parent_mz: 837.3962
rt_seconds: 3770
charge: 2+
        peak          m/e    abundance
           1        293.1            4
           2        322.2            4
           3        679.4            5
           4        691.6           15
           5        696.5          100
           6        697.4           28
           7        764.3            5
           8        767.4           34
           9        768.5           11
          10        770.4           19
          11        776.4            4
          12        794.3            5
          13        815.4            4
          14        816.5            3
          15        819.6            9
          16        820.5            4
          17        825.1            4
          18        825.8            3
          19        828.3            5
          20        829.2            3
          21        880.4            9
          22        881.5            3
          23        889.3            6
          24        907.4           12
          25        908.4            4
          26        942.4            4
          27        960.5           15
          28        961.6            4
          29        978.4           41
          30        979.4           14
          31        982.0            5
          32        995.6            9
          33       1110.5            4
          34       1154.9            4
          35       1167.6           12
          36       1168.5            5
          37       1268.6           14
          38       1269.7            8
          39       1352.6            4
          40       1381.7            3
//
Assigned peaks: 293.1 b2; 322.2 y2; 691.6 y12^2; 696.5 y5; 697.4 y5 13C; 767.4 y6; 768.5 y6 13C; 776.4 b7-H2O; 794.3 b7; 880.4 y7; 881.5 y7 13C; 889.3 b8-H2O; 907.4 b8; 908.4 b8 13C; 960.5 b9-H2O; 961.6 b9-H2O 13C; 978.4 b9; 979.4 b9 13C; 995.6 y8; 1110.5 y9; 1167.6 y10; 1168.5 y10 13C; 1268.6 y11; 1269.7 y11 13C; 1352.6 b12; 1381.7 y12
Leading candidate: YEITGDDLAPNYFR [99%]
Modified residues: none | Chemical formula: C76H108N18O25 | Calculated mass: 1672.7733 Da | Error: +2.7 ppm | Bond coverage: 9 of 13 | Protein's organism: Magallana gigas | Precursor neutral mass: 1672.778 Da

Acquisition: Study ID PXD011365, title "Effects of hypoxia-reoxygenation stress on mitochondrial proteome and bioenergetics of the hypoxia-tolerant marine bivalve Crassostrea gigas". Taxonomy: Magallana gigas. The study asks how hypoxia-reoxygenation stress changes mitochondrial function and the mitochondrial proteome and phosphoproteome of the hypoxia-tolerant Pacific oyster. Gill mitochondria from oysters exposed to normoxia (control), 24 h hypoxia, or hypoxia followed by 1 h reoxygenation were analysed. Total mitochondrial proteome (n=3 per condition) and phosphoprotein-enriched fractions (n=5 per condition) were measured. Conditions of this sample: material: gill mitochondria. Proteins were cut into peptides with trypsin. For these spectra the fragmentation method was CID. MS2 resolution: low (0.5 m/z tolerance).